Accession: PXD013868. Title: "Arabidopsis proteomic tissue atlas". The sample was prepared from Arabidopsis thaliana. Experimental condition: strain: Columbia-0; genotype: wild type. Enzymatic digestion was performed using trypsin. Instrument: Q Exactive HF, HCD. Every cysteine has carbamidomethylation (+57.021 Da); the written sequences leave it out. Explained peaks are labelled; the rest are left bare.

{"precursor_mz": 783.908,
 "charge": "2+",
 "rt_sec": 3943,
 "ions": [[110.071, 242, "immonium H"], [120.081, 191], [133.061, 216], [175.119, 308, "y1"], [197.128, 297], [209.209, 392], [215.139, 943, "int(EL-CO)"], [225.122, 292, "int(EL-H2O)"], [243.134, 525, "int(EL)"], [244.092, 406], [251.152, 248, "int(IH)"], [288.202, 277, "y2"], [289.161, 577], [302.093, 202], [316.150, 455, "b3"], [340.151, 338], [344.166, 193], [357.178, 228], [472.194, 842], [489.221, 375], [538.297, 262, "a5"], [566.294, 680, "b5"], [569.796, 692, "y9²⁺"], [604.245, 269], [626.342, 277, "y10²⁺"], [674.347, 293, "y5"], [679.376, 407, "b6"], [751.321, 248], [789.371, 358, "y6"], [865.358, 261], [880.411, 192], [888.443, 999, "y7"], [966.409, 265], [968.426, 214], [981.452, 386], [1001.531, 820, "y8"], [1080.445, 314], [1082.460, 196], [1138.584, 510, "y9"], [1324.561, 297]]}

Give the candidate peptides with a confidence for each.
LSDIHIVDEQELR
P(correct): 99%

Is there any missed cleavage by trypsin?
None were missed.

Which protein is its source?
Origin of replication complex subunit 2 (ORC2, Q38899), residues 35 to 47; the same sequence is also encoded elsewhere (other genes: 1).

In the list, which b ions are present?
b3, b5 and b6.